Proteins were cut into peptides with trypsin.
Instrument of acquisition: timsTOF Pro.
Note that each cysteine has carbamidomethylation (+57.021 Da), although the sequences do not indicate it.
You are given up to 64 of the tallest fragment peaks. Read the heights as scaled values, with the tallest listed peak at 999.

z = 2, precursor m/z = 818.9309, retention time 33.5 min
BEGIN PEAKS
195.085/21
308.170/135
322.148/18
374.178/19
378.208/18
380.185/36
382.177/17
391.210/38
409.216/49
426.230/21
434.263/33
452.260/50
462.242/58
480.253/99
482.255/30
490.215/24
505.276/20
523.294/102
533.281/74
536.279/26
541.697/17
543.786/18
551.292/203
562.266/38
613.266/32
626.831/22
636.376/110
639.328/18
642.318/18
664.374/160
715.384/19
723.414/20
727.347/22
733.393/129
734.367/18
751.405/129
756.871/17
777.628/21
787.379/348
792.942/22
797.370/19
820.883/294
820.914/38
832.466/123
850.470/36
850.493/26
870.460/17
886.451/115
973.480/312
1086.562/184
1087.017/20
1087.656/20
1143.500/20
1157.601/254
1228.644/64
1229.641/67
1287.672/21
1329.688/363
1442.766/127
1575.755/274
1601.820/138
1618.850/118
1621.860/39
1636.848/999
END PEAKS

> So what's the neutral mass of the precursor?
1635.847 Da = 2 × (m/z − 1.00728).

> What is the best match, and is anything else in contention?
GHITAALSVPQYHSR
Reliability: 99%

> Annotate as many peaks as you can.
b_2 at 195.085 | b_3 at 308.170 | y_3-NH3 at 382.177 | b_4-H2O at 391.210 | b_4 at 409.216 | a_5 at 452.260 | b_5-H2O at 462.242 | b_5 at 480.253 | a_6 at 523.294 | b_6-H2O at 533.281 | y_9++ at 543.786 | b_6 at 551.292 | y_4 at 562.266 | int PQYHS at 613.266 | a_7 at 636.376 | b_7 at 664.374 | a_8 at 723.414 | b_8-H2O at 733.393 | b_8 at 751.405 | y_6 at 787.379 | b_9-H2O at 832.466 | b_9 at 850.470 | y_7 at 886.451 | y_8 at 973.480 | y_9 at 1086.562 | y_10 at 1157.601 | y_11 at 1228.644 | y_11 isotope at 1229.641 | y_12 at 1329.688 | y_13 at 1442.766 | parent at 1636.848